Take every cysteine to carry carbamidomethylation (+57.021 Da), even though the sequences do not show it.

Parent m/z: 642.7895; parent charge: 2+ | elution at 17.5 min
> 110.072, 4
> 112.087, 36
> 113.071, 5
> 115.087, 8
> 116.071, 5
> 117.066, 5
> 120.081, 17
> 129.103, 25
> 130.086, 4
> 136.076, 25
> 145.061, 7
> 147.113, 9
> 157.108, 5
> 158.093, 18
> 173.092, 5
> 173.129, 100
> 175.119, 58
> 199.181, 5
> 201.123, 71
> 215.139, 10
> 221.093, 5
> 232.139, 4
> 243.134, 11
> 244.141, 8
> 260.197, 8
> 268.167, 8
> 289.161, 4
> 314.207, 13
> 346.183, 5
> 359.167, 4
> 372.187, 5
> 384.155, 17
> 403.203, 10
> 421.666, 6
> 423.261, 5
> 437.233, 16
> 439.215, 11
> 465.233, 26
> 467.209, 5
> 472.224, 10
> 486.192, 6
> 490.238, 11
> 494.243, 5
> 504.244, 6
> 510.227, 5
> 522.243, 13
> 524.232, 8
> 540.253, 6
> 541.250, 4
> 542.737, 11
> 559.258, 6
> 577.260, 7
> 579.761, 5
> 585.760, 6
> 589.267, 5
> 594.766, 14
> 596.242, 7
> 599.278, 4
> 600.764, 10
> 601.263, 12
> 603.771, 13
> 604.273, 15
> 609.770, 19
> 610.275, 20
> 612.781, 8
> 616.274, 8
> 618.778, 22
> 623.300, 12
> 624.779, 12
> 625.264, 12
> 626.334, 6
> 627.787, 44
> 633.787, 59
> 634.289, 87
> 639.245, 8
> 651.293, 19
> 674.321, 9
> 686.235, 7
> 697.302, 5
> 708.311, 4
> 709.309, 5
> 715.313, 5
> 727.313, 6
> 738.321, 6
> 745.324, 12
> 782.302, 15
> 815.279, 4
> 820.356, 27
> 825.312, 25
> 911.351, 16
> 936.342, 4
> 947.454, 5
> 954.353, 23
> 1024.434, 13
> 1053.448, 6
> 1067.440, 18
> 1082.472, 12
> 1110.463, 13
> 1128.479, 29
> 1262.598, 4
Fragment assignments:
- y1 +R, 175.12
- y2 +G, 232.14
- y3 +G, 289.16
- y4 +G, 346.18
- y5 +G, 403.20
- y6 +S, 490.24
- y7 +S, 577.26
- y8 +G, 634.29
- y10 +GE, 820.36
- y11++ +E[Cation:Na], 486.19
- y12++ +L, 542.74
- y13++ +L, 599.28
- b2 +SL, 201.12
- b3 +L, 314.21
- b4 +E[Cation:Na], 465.23
- b5 +G, 522.24
- b6 +E, 651.29
- b7 +G, 708.31
- b12, 1053.45
- b13 +G, 1110.46
- y1-H2O, 157.11
- y1-NH3, 158.09
- y6-H2O, 472.22
- y7-H2O, 559.26
- y8-H2O, 616.27
- y9-H2O, 745.32
- y11-NH3, 954.35
- y12-NH3, 1067.44
- b5-H2O, 504.24
- a2, 173.13
- a4, 437.23
- a6, 623.30
- a13, 1082.47
- prec-H2O++, 633.79
- int(GS-CO), 117.07
- int(GS), 145.06
- imm(R-NH3), 112.09
Top hit: SLLEGEGSSGGGGR with a sodium ion in place of a proton (+21.982 Da); the site is not settled - strong, 90%
Protein: Keratin, type I cytoskeletal 10 (KRT10, P13645) | Protein positions: 451-464 | Taxon: Homo sapiens | Measured neutral mass: 1283.564 Da

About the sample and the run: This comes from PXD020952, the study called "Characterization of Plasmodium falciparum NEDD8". Species: Plasmodium falciparum D10. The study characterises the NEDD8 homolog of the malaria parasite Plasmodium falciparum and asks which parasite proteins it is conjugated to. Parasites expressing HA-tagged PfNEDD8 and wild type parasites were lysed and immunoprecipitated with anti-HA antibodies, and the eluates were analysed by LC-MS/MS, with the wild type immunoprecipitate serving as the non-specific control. Recorded for this sample: strain: D10; material: asexual erythrocytic stage parasites (saponin-isolated); genotype: expressing HA-tagged PfNEDD8; treatment: anti-HA immunoprecipitation; medium: RPMI1640-albumax in human erythrocytes; time: asynchronous culture; extract: anti-HA immunoprecipitate, in-gel trypsin digest. Digestion: trypsin. Fragmentation was carried out by HCD, with Q Exactive HF as the instrument.